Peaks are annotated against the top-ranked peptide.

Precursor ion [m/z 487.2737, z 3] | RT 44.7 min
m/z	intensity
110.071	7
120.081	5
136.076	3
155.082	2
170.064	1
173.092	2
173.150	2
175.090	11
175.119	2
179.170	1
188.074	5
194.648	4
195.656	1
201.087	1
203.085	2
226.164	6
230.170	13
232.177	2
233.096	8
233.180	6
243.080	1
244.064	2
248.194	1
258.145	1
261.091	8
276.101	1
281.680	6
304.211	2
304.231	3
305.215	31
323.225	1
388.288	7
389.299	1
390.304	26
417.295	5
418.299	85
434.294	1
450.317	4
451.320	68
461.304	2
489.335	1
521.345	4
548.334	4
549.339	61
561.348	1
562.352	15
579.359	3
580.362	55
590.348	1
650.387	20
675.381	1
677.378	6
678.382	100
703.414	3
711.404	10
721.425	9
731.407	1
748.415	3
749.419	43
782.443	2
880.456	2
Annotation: 173.09 internal-EA-CO, 175.09 internal-AM-CO, 201.09 internal-EA, 203.09 internal-AM, 226.16 y1^2, 233.10 internal-ME-CO, 243.08 internal-ME-H2O, 261.09 internal-ME, 281.68 y2-H2O^2, 305.22 whole tag, 390.30 a1, 418.30 b1, 434.29 y1-NH3, 451.32 y1, 521.35 a2, 549.34 b2, 562.35 y2-H2O, 580.36 y2, 650.39 a3, 678.38 b3, 711.40 y3, 721.43 a4, 731.41 b4-H2O, 749.42 b4, 782.44 y4, 880.46 b5
Putative IDs: {"(tmtpro)-IMEAMEK(tmtpro)": "confident"}
Molecular formula: C51[13C]14H112N10[15N]4O18S2 | Calculated monoisotopic mass: 1458.8072 Da | Precursor mass error: -5.4 ppm | Explained intensity: 84% | Bonds covered: 6 of 6 | Taxon: Homo sapiens

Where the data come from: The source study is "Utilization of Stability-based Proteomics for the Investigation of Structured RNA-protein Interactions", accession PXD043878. Organism: Homo sapiens. Conditions of this sample: strain: LNCaP; material: nuclear lysate. Digestion protease: trypsin. Peptides were fragmented with HCD and the spectra were recorded on Orbitrap Exploris 480.